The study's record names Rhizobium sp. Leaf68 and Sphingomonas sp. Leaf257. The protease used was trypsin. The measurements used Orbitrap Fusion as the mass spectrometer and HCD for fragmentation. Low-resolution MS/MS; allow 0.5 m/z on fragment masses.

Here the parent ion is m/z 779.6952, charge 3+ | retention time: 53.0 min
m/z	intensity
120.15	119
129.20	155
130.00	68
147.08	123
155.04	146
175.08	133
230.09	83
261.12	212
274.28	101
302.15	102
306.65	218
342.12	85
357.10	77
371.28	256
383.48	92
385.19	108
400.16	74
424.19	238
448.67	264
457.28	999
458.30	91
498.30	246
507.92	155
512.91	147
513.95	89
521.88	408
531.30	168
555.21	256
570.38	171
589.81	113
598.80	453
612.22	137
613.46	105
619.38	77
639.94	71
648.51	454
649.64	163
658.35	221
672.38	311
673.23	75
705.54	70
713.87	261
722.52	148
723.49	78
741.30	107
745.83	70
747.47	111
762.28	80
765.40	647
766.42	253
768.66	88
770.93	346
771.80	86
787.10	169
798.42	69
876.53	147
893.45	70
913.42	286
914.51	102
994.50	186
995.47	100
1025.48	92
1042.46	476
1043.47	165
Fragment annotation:
ion	m/z
b8^2	457.28
y6	765.40
b9	1042.46
y11^2	648.51
b11^2	598.80
b9^2	521.88
b12^2	672.38
b8	913.42
b13-H2O^2	713.87
b6^2	371.28
y4	555.21
y6 M+1	766.42
b4	498.30
y3	424.19
b5^2	306.65
y2	261.12
y8	994.50
b10^2	570.38
b14^2	787.10
b9 M+1	1043.47
a1 or y1-H2O	129.20
b5	612.22
y1	147.08
imm(F)	120.15
b11-H2O^2	589.81
b6	741.30
b8 M+1	914.51
y8 M+1	995.47
y7	893.45
b7	798.42
Best match: RFGHNEGDEPGFTQPLMYNK - secure
Modifications: none; Monoisotopic mass: 2336.0644 Da; Share of listed intensity explained: 66%; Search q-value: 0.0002; Neutral mass: 2336.064 Da; Order not shown by the fragments: R1-H4, P15-L16